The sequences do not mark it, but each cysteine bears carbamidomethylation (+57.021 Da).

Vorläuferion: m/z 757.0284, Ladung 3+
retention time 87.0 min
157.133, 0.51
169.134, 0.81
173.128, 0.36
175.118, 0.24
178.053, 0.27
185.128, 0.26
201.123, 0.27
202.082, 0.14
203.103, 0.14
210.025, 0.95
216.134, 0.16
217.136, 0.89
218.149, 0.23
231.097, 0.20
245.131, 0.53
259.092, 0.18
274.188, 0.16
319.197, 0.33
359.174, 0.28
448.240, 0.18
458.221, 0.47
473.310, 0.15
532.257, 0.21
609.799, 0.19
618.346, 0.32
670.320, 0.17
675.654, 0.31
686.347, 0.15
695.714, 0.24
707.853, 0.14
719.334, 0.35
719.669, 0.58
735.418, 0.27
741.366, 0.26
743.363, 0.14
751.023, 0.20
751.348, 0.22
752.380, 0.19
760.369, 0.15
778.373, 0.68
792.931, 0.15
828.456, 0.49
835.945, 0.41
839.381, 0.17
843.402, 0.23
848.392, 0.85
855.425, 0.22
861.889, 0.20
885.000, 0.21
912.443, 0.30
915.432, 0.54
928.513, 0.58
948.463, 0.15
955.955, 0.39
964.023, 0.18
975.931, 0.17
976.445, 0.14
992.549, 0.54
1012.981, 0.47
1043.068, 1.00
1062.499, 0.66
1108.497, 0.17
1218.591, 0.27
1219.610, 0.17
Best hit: LMNSKGEYQGVFHCAVETAK
How sure: 0.99
Alternatives: none close
PTMs: only the fixed ones
Molecular formula: C98H153N27O31S2
Theoretical neutral mass: 2268.0667 Da
Cleavages seen: 16 of 19
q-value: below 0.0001
From protein: Mitochondrial dicarboxylate carrier (SLC25A10, Q9UBX3)
Location: 227-246
Taxon: Homo sapiens
Measured neutral mass: 2268.063 Da
Peak assignments:
* 201.123 = y2-NH3
* 202.082 = int(NS)
* 203.103 = int(ET-CO)
* 216.134 = int(SK)
* 217.136 = a2
* 218.149 = y2
* 231.097 = int(ET)
* 245.131 = b2
* 319.197 = y3
* 359.174 = b3
* 448.240 = y4
* 458.221 = y8++
* 609.799 = y11++
* 618.346 = y6
* 675.654 = y18+++
* 719.334 = y19+++
* 719.669 = y19+++ iso1
* 751.023 = p-H2O+++
* 751.348 = p-NH3+++
* 760.369 = b7
* 778.373 = y7
* 839.381 = y15-H2O++
* 848.392 = y15++
* 861.889 = b15++
* 912.443 = y16++
* 915.432 = y8
* 955.955 = y17++
* 1012.981 = y18++
* 1062.499 = y9
* 1108.497 = b10
* 1218.591 = y11

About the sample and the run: Organisms in this study: Homo sapiens and Mus musculus. Proteins were proteolysed with trypsin. The peptides were measured on Q Exactive.